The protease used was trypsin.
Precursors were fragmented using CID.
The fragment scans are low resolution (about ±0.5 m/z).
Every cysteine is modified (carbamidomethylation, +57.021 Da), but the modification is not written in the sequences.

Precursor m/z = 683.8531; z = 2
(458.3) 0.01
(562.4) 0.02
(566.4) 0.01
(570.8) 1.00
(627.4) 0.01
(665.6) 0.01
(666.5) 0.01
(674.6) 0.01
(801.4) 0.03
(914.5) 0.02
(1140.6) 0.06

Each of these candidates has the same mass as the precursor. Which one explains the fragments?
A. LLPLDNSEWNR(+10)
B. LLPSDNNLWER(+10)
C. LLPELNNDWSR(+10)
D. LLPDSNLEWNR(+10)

Option C.

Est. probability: 0.99
Fragment annotation:
570.8  y9^2+
1140.6  y9
801.4  y6
566.4  b5
458.3  y3